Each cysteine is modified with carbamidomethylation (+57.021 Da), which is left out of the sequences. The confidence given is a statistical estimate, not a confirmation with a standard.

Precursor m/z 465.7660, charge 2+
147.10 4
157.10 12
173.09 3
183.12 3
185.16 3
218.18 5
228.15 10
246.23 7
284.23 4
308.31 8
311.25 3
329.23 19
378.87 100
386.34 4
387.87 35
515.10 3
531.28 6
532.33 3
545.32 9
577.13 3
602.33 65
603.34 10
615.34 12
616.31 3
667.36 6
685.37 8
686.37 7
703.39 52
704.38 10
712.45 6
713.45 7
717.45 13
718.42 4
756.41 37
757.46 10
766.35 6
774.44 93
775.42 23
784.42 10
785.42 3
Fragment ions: y1+ (147.10); b2+ (157.10); b3+ (228.15); y2+ (246.23); b4-H2O+ (311.25); b4+ (329.23); y8-H2O++ (378.87); b5+ (386.34); y8++ (387.87); b6+ (515.10); y5+ (545.32); y6+ (602.33); y6+ isotope (603.34); b8-H2O+ (667.36); y7+ (703.39); y7+ isotope (704.38); a9+ or y8-H2O+ (756.41); b9-H2O+ (766.35); y8+ (774.44); y8+ isotope (775.42); b9+ (784.42); b9+ isotope (785.42)
Shortlist: {"GVATGEAVVK": "near certain, 99%"}
Chemical formula: C40H71N11O14
Calculated mass: 929.5182 Da
Precursor error: -0.8 ppm
Bonds covered: 7 of 9
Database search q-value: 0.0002
Protein: YCE I like family protein (B9G79_09095, A0A1Z3N8E5)
Protein positions: 148-157
Protein's organism: Bdellovibrio bacteriovorus
Order not shown by the fragments: G1-V2, A7-V8

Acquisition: Recorded for this sample: organism: Bdellovibrio bacteriovorus; material: cells; extract: sucrose gradient top fraction (soluble cytosolic proteins); method: LTQ Orbitrap Velos, CID, 120 min stepped gradient. Protease: trypsin. Precursor fragmentation: CID. Low-resolution MS/MS; allow 0.5 m/z on fragment masses.